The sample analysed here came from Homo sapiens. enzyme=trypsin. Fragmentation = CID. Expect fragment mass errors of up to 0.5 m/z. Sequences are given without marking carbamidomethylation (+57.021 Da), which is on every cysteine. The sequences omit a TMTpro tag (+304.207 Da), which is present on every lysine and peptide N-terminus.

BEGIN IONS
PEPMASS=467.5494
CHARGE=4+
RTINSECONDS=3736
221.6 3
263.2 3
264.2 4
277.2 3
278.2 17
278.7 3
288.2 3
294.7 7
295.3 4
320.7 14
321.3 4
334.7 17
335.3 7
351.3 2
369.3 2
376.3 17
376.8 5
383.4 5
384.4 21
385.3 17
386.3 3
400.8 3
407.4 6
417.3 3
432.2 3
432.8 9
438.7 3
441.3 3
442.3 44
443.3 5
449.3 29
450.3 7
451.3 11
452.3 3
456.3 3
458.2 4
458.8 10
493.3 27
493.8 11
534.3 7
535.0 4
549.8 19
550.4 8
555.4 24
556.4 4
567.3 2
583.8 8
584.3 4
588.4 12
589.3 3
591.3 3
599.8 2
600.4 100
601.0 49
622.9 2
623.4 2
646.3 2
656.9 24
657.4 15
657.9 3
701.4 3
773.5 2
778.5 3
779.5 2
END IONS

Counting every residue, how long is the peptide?
Its length is 11 residues.

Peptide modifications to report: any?
None.

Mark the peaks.
451.3 = y1 +K, 588.4 = y2 +H, 701.4 = y3 +I, 493.3 = y6^2 +GQV, 549.8 = y7^2 +L, 600.4 = y8^2 +T, 656.9 = y9^2 +I, 442.3 = b1 +H, 555.4 = b2 +I, 278.2 = b2^2, 334.7 = b3^2 +I, 443.3 = b1 13C, 452.3 = y1 13C, 556.4 = b2 13C, 589.3 = y2 13C

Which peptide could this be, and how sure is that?
HIITLGQVIHK - almost certain, 99%

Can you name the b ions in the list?
b1, b2 and b3.

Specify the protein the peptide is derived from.
Mixed lineage kinase domain-like protein (MLKL, Q8NB16), residues 6 to 16.

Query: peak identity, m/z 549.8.
Assignment for m/z 549.8: y7^2, i.e. the last 7 residues (LGQVIHK), charge 2+.

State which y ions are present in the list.
y1, y2, y3, y6, y7, y8 and y9.